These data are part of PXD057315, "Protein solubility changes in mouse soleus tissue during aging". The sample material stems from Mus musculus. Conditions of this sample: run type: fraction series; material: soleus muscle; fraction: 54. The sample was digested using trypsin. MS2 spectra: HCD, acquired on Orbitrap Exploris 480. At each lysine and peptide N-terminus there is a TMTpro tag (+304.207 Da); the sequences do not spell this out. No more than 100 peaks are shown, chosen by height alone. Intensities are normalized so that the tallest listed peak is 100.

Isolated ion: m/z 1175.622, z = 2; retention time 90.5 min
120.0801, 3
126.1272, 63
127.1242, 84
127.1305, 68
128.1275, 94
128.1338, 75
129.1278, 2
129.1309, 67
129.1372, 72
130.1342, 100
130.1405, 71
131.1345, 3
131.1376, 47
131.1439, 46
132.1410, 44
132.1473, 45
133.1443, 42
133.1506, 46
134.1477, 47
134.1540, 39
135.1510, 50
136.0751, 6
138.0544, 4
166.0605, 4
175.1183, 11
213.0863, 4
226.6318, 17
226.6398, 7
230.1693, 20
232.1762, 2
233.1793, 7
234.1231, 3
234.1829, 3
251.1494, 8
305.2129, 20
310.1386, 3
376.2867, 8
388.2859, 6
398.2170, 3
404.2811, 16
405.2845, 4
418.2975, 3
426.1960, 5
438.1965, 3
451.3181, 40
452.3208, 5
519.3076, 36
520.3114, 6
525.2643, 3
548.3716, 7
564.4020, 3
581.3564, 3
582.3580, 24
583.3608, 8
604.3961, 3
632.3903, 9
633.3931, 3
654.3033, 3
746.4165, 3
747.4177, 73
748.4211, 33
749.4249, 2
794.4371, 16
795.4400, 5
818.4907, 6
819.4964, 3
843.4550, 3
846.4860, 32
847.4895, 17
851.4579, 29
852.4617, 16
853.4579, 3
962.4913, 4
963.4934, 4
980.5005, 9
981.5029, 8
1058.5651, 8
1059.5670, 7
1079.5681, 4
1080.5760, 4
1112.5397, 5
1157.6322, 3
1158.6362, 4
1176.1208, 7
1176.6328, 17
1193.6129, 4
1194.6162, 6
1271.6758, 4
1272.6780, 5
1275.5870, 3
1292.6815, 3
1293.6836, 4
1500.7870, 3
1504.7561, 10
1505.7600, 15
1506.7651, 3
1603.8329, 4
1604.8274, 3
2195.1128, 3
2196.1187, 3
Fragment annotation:
451.3181 → y1 +K
582.3580 → y2 +M
794.4371 → y4 +PD
851.4579 → y5 +G
980.5005 → y6 +E
1079.5681 → y7 +V
1193.6129 → y8 +N
1292.6815 → y9 +V
1504.7561 → y11 +PD
1603.8329 → y12 +V
404.2811 → b1 +V
519.3076 → b2 +D
632.3903 → b3 +I
747.4177 → b4 +D
846.4860 → b5 +V
1058.5651 → b7 +PD
1157.6322 → b8 +V
1271.6758 → b9 +N
962.4913 → y6-H2O
376.2867 → a1
604.3961 → a3
818.4907 → a5
213.0863 → internal PD
426.1960 → internal PDVN
525.2643 → internal PDVNV
654.3033 → internal PDVNVE
305.2129 → tag ion
126.1272 → reporter
127.1242 → reporter
127.1305 → reporter
128.1275 → reporter
128.1338 → reporter
129.1278 → reporter
129.1309 → reporter
129.1372 → reporter
130.1342 → reporter
130.1405 → reporter
131.1345 → reporter
131.1376 → reporter
131.1439 → reporter
132.1410 → reporter
132.1473 → reporter
133.1443 → reporter
133.1506 → reporter
134.1477 → reporter
134.1540 → reporter
135.1510 → reporter
405.2845 → b1 iso1
452.3208 → y1 iso1
520.3114 → b2 iso1
583.3608 → y2 iso1
633.3931 → b3 iso1
748.4211 → b4 iso1
749.4249 → b4 iso2
795.4400 → y4 iso1
819.4964 → a5 iso1
847.4895 → b5 iso1
852.4617 → y5 iso1
853.4579 → y5 iso2
963.4934 → y6-H2O iso1
981.5029 → y6 iso1
1059.5670 → b7 iso1
1080.5760 → y7 iso1
1158.6362 → b8 iso1
1272.6780 → b9 iso1
1293.6836 → y9 iso1
1505.7600 → y11 iso1
1506.7651 → y11 iso2
1604.8274 → y12 iso1
Best hit: VDIDVPDVNVEGPDMK
ID confidence: 0.99
Alternative assignments: nothing close
Calculated monoisotopic mass: 2349.2383 Da
Matched intensity: 90%
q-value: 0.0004
Source protein: AHNAK nucleoprotein (Ahnak, E9Q616)
Protein positions: 4594-4609
Residues whose order the peaks leave open: P6-D7, P13-D14